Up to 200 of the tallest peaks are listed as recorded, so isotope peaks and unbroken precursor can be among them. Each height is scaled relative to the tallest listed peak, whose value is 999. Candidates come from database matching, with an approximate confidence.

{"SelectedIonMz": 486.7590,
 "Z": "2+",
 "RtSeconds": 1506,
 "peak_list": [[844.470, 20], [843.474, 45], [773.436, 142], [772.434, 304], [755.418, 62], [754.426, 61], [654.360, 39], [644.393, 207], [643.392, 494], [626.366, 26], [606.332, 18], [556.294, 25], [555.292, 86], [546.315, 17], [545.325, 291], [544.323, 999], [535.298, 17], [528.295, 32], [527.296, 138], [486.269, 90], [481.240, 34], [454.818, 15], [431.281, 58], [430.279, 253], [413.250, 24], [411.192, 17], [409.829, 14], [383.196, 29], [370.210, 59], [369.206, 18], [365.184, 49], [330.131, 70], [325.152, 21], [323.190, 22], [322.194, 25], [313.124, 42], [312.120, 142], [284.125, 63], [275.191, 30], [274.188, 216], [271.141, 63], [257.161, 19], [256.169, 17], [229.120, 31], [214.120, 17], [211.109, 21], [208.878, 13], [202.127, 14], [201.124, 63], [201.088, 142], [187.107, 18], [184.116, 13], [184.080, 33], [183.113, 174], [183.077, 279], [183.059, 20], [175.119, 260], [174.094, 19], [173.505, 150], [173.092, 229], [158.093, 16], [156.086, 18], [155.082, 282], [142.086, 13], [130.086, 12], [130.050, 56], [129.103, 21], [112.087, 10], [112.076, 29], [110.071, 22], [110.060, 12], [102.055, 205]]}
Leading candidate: EAEVNK[+27.9949]VR
Certainty: probable
Modifications: formylation on K6
Monoisotopic mass: 971.5036 Da
Intensity explained: 77%
Bond coverage: 7 of 7
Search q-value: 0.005
Taxon: Mytilus edulis
Residues whose order the peaks leave open: none
Ions assigned:
102.055 a1
112.087 Imm-R-NH3
158.093 y1-NH3
173.092 a2
174.094 a2 13C
175.119 y1
183.077 b2-H2O
184.080 b2-H2O 13C
201.088 b2
201.124 internal EV-CO
202.127 internal EV-CO 13C
211.109 internal EV-H2O
214.120 internal VN
229.120 internal EV
256.169 internal K[+27.9949]V
257.161 y2-NH3
271.141 internal NK[+27.9949]
274.188 y2
275.191 y2 13C
312.120 b3-H2O
313.124 b3-H2O 13C
330.131 b3
370.210 internal VNK[+27.9949]
411.192 b4-H2O
413.250 y3-NH3
430.279 y3
431.281 y3 13C
527.296 y4-NH3
528.295 y4-NH3 13C
544.323 y4
545.325 y4 13C
626.366 y5-NH3
643.392 y5
644.393 y5 13C
754.426 y6-H2O
772.434 y6
773.436 y6 13C
843.474 y7
844.470 y7 13C

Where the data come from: Biological source: Mytilus edulis. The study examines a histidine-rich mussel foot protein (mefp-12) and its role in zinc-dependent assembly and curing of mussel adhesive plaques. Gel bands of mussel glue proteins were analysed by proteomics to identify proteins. The digestion used trypsin. Mass spectrometer: Orbitrap Fusion.